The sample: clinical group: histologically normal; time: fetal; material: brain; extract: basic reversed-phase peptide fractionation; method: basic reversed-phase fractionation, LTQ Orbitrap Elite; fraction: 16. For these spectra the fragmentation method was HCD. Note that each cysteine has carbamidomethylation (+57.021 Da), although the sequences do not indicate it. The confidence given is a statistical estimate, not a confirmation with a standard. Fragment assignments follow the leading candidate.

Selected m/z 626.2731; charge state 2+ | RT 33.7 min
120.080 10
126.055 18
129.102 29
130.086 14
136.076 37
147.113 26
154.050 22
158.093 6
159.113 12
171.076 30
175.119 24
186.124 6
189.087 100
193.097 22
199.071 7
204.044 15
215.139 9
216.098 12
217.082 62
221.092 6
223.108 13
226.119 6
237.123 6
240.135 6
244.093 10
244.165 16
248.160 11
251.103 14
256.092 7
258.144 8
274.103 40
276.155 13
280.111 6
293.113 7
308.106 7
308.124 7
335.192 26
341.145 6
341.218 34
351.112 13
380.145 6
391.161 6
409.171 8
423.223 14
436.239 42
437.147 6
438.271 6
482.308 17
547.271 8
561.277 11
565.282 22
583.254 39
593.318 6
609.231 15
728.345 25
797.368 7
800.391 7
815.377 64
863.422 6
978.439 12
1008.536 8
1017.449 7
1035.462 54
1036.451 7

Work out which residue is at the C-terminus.
Lysine, written K.

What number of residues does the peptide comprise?
The peptide is 11 residues long.

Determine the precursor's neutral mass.
1250.532 Da [(m/z − 1.00728) × 2].

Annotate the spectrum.
mz,ion
147.113,y(1)
248.160,y(2)
335.192,y(3)
436.239,y(4)
565.282,y(5)
728.345,y(6)
815.377,y(7)
978.439,y(8)
1035.462,y(9)
217.082,b(2)
274.103,b(3)
129.102,y(1)-H2O
130.086,y(1)-NH3
547.271,y(5)-H2O
797.368,y(7)-H2O
1017.449,y(9)-H2O
199.071,b(2)-H2O
256.092,b(3)-H2O
189.087,a(2)
193.097,int GY-CO
221.092,int GY
223.108,int YS-CO
251.103,int YS
293.113,int YE
308.124,int GYS
380.145,int SYE
136.076,imm(Y)

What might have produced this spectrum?
SEGYSYETSTK 0.99

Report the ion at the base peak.
For m/z 189.087, the assignment is a(2): the first 2 residues (SE), charge 1+, minus CO.